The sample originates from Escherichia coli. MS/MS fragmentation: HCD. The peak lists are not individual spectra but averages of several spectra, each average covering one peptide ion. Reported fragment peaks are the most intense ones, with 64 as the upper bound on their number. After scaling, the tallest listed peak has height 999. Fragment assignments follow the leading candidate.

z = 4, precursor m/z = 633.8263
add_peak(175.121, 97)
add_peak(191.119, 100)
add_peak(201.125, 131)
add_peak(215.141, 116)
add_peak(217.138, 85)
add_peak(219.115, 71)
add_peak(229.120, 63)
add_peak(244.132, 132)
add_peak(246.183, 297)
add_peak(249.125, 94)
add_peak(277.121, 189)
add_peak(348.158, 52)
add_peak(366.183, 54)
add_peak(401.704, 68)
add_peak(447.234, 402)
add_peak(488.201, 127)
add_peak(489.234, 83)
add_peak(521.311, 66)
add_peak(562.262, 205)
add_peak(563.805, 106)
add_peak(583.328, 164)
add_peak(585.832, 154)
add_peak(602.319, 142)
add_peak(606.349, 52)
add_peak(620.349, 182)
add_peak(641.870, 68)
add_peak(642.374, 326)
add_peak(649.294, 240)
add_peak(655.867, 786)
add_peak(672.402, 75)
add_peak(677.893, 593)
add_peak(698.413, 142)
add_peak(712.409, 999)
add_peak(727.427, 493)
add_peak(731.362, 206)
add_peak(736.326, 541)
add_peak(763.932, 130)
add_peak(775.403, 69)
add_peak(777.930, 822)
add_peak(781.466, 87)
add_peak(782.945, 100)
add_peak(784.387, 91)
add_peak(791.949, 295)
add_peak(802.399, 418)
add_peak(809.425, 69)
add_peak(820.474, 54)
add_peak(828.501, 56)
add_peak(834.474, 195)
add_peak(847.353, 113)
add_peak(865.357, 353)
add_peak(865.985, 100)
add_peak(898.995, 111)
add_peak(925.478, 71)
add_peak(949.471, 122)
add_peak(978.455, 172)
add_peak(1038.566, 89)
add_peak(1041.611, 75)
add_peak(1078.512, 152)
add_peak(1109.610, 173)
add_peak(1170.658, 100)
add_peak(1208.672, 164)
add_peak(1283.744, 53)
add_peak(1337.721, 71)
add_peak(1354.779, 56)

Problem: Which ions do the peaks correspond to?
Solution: 175.12 (y1+), 447.23 (y4+), 562.26 (y5+), 649.29 (y6+), 736.33 (y7+), 978.46 (y9+), 229.12 (b5+++), 563.81 (b9++), 620.35 (b10++), 655.87 (b11++), 712.41 (b12++), 777.93 (b13++), 834.47 (b14++), 899.00 (b15++), 847.35 (y8-H2O+), 802.40 (y15-H2O++), 201.13 (int SL)

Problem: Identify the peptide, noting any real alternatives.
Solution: NRREEILQSLALMLESSDGSQR (99%)

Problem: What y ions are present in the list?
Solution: y1, y4, y5, y6, y7 and y9.

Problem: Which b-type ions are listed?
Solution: b5, b9, b10, b11, b12, b13, b14 and b15.